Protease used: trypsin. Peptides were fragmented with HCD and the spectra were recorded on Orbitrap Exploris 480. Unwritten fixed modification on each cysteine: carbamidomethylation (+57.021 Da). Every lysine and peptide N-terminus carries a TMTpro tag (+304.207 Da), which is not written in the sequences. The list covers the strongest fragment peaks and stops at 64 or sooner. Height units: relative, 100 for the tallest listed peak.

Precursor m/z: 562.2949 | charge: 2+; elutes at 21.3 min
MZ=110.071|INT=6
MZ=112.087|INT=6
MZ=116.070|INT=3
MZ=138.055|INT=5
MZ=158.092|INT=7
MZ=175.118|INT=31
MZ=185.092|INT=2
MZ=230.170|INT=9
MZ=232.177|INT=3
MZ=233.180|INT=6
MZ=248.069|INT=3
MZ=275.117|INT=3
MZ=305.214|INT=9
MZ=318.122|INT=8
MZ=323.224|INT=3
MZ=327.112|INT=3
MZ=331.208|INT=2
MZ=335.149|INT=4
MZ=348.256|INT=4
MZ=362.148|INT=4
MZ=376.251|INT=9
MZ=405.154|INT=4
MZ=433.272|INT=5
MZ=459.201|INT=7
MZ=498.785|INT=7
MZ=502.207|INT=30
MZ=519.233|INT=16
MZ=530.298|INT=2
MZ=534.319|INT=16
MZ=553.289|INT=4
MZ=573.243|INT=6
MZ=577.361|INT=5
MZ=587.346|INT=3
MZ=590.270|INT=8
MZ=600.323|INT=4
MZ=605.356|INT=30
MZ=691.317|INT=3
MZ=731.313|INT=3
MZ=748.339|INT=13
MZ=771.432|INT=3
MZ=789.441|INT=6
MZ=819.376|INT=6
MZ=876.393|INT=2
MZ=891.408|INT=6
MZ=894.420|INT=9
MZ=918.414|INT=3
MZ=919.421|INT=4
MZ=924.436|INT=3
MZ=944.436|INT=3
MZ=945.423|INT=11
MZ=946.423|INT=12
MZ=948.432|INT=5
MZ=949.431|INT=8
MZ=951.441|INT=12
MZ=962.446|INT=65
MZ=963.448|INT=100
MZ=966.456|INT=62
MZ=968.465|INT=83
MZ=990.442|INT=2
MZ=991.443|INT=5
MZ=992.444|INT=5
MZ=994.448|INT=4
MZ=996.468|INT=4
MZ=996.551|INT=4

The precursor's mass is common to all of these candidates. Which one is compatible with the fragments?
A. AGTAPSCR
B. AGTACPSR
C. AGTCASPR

AGTAPSCR, candidate A. b and y ions matched: 11 for A, 9 for B and 7 for C.

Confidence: 0.99
Peak labels:
175.12: y(1)
335.15: y(2)
519.23: y(4)
590.27: y(5)
691.32: y(6)
748.34: y(7)
376.25: b(1)
433.27: b(2)
534.32: b(3)
605.36: b(4)
789.44: b(6)
158.09: y(1)-NH3
318.12: y(2)-NH3
405.15: y(3)-NH3
502.21: y(4)-NH3
573.24: y(5)-NH3
731.31: y(7)-NH3
587.35: b(4)-H2O
771.43: b(6)-H2O
348.26: a(1)
577.36: a(4)
553.29: precursor-H2O++
112.09: immonium R-NH3
305.21: intact tag